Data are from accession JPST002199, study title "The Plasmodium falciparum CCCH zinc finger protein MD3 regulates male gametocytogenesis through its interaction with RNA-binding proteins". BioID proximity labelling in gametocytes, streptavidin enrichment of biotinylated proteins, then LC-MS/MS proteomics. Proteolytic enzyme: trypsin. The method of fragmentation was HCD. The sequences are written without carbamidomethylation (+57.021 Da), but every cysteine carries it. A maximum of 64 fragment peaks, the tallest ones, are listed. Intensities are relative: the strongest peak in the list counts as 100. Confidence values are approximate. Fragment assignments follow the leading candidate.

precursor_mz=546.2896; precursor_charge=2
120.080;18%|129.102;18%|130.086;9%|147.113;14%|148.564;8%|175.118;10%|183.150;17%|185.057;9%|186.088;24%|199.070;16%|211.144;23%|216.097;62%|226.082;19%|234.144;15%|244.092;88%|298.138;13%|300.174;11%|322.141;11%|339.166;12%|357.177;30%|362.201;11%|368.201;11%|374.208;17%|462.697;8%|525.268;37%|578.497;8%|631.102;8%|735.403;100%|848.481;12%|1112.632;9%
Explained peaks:
129.102: y1-H2O
130.086: y1-NH3
147.113: y1
183.150: internal LP-CO
211.144: internal LP
216.097: a2
226.082: b2-H2O
234.144: y2
244.092: b2
339.166: b3-H2O
357.177: b3
362.201: y3
368.201: y6++
374.208: internal PIY
525.268: y4
735.403: y6
848.481: y7
Candidate: NELPIYQSK - 0.99
PTMs: none; Error: -1.1 ppm; Matched intensity: 76%; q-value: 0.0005; Residues the ladder does not order: N1-E2, P4-I5